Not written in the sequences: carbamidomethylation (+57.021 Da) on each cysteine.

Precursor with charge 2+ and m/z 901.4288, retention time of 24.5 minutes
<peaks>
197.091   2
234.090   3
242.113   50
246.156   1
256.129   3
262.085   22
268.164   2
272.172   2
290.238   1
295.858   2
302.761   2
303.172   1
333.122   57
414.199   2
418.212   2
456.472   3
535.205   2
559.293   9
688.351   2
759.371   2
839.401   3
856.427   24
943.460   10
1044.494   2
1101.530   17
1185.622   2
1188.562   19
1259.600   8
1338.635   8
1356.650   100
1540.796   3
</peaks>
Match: TCALPASGTSPAEQQQR
Reliability: 99%
Modifications: only the fixed ones | Intensity explained: 79% | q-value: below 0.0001 | Species: Leishmania mexicana
Interpreted peaks: a2 = 234.090; int. PAS = 256.129; b2 = 262.085; y2 = 303.172; b3 = 333.122; int. PASGT = 414.199; y4 = 559.293; y6 = 759.371; y7-NH3 = 839.401; y7 = 856.427; y8 = 943.460; y9 = 1044.494; y10 = 1101.530; y11 = 1188.562; y12 = 1259.600; y13-H2O = 1338.635; y13 = 1356.650

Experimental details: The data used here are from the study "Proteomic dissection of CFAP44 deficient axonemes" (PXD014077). organism=Leishmania mexicana MHOM/GT/2001/U1103. The sample: strain: MHOM/GT/2001/U1103 Cas9 T7; material: flagellar skeletons (axonemes) of promastigotes; genotype: parental (Cas9 T7); extract: detergent- and salt-insoluble flagellar skeleton fraction. Proteolysis: trypsin. Acquisition details: instrument Q Exactive, fragmentation HCD.